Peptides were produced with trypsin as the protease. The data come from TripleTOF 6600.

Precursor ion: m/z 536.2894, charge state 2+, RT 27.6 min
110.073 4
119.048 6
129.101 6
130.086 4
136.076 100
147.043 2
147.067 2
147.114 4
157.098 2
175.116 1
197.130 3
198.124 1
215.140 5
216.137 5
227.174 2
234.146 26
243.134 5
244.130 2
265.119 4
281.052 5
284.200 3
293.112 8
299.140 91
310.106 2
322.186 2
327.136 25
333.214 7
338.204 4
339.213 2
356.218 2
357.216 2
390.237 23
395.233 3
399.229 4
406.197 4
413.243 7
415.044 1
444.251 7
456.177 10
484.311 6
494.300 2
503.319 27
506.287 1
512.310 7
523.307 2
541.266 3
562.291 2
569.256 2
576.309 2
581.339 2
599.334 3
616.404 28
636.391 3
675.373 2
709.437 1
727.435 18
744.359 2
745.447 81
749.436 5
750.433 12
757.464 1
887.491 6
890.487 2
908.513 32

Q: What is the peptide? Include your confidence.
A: YYEILGVSK
P(correct): 99%

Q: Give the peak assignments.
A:
y1-NH3	130.09
immonium Y	136.08
y1	147.11
GV internal	157.10
EI-CO internal	215.14
y2-H2O	216.14
IL internal	227.17
y2	234.15
EI internal	243.13
GVS internal	244.13
YE-CO internal	265.12
ILG internal	284.20
YE internal	293.11
a2	299.14
b2	327.14
y3	333.21
EIL internal	356.22
LGVS internal	357.22
y4	390.24
YEI internal	406.20
EILG internal	413.24
b3	456.18
y5	503.32
a4	541.27
b4	569.26
y6	616.40
y7-H2O	727.44
y7	745.45
y8	908.51